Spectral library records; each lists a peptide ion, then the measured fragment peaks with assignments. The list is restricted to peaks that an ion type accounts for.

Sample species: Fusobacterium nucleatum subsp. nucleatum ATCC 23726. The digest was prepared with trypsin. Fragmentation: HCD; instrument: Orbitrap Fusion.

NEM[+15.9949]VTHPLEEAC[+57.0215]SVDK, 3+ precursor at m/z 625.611
216.098; 355 (a_2)
226.082; 226 (b_2-H2O)
244.093; 179 (b_2)
262.140; 415 (y_2)
448.239; 181 (y_4)
469.229; 151 (internal PLEE)
574.270; 148 (y_10++)
608.272; 220 (y_5)
679.309; 266 (y_6)
808.354; 214 (y_7)
937.396; 399 (y_8)
1050.484; 309 (y_9)
1147.531; 999 (y_10)
Conf.: high, 90%

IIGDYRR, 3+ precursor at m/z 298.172
112.087; 220 (R-NH3 immonium)
136.076; 864 (Y immonium)
143.118; 28 (internal IG-CO)
145.061; 50 (internal GD-CO)
157.109; 78 (y_1-H2O)
158.093; 156 (y_1-NH3)
166.114; 46 (y_2++)
171.114; 26 (internal IG)
173.056; 34 (internal GD)
175.120; 999 (y_1)
199.181; 145 (a_2)
239.133; 150 (y_3-NH3++)
247.646; 777 (y_3++)
286.141; 32 (internal IGD)
314.195; 252 (y_2-NH3)
320.173; 114 (internal YR)
333.671; 54 (y_5++)
477.258; 243 (y_3-NH3)
492.222; 42 (internal GDYR)
494.285; 29 (y_3)
592.286; 26 (y_4-NH3)
649.308; 100 (y_5-NH3)
Conf.: very high, 98%

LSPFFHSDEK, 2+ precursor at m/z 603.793
110.071; 222 (H immonium)
120.081; 421 (F immonium)
129.102; 770 (y_1-H2O)
130.086; 406 (y_1-NH3)
147.113; 686 (y_1)
173.129; 673 (a_2)
201.123; 295 (b_2)
258.145; 772 (y_2-H2O)
276.156; 695 (y_2)
340.126; 359 (internal HSD)
392.197; 199 (internal PFF)
455.210; 144 (y_7++)
469.170; 184 (internal HSDE)
478.215; 695 (y_4)
487.194; 317 (internal FHSD)
503.736; 613 (y_8++)
529.256; 203 (internal PFFH)
547.252; 151 (y_9++)
597.264; 196 (y_5-H2O)
615.274; 891 (y_5)
731.316; 458 (internal PFFHSD)
744.331; 174 (y_6-H2O)
762.342; 999 (y_6)
909.411; 755 (y_7)
1006.464; 583 (y_8)
Conf.: very high, 99%

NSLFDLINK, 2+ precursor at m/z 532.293
120.081; 781 (F immonium)
129.102; 999 (y_1-H2O)
130.086; 268 (y_1-NH3)
147.113; 539 (y_1)
174.088; 507 (a_2)
202.083; 401 (b_2)
244.130; 160 (y_2-NH3)
261.157; 874 (y_2)
297.156; 195 (b_3-H2O)
298.140; 234 (b_3-NH3)
315.167; 232 (b_3)
374.241; 297 (y_3)
376.188; 713 (internal LFD)
487.325; 309 (y_4)
602.352; 326 (y_5)
749.421; 475 (y_6)
862.505; 145 (y_7)
Conf.: very high, 99%